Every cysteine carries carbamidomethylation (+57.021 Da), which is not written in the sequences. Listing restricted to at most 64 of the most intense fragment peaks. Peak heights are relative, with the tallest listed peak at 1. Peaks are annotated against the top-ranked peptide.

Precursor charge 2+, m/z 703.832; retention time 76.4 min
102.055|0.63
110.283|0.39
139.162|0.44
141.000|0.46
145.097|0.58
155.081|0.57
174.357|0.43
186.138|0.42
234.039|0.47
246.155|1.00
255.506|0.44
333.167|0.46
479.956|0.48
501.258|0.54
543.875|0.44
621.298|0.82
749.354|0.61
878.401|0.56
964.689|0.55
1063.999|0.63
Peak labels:
246.16 → y2
621.30 → y5
749.35 → y6
878.40 → y7
155.08 → b2-H2O
145.10 → a2
102.06 → immonium E
Interpretation: ATEGGLEQPYDAR
P(correct): 0.90
Modified residues: none
Formula: C59H91N17O23
Monoisotopic mass: 1405.6474 Da
Bonds covered: 4 of 12
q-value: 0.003
Protein match: TRUD domain-containing protein (LOC112295584, A0A2K1J0E2)
Residues: 276-288
Species: Physcomitrium patens
Neutral mass: 1405.649 Da
Order not fixed by the main ion series: A1-L6, P9-D11, A12-R13

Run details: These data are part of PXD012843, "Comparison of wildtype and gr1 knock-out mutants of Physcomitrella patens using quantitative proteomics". Source organism: Physcomitrium patens. Experimental condition: material: protonema; treatment: low light; mixed genotypes: wild type background (plastid roGFP2 sensor line) and gr1 knockout. Protein digestion was performed with trypsin. Fragmentation by HCD; spectra measured on Q Exactive.